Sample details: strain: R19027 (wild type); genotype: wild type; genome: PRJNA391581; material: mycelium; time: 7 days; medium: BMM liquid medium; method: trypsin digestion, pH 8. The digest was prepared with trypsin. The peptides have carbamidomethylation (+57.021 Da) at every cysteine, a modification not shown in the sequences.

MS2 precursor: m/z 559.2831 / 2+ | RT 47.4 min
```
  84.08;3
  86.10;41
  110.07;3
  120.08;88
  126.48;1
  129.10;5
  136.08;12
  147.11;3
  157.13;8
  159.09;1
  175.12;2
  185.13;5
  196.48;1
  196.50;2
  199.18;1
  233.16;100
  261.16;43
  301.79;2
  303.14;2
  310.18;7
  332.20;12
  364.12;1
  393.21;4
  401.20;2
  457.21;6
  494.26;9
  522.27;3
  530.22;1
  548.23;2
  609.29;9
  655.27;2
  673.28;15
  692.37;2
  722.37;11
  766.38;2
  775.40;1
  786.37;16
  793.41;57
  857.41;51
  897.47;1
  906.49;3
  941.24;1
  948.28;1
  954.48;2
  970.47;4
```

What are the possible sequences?
FLALDTM(+15.99)YK
Confidence: secure
Alternative assignments: n/a

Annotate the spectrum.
{"147.11": "y(1)", "310.18": "y(2)", "457.21": "y(3)", "673.28": "y(5)", "786.37": "y(6)", "857.41": "y(7)", "261.16": "b(2)", "332.20": "b(3)", "129.10": "y(1)-H2O", "393.21": "y(3)-CH4SO", "494.26": "y(4)-CH4SO", "655.27": "y(5)-H2O", "722.37": "y(6)-CH4SO", "793.41": "y(7)-CH4SO", "906.49": "y(8)-CH4SO", "233.16": "a(2)", "157.13": "internal LA-CO", "185.13": "internal LA", "364.12": "internal DTM(+15.99)", "401.20": "internal ALDT", "84.08": "immonium K-NH3", "86.10": "immonium L/I", "120.08": "immonium F", "136.08": "immonium Y"}

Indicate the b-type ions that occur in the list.
b2 and b3.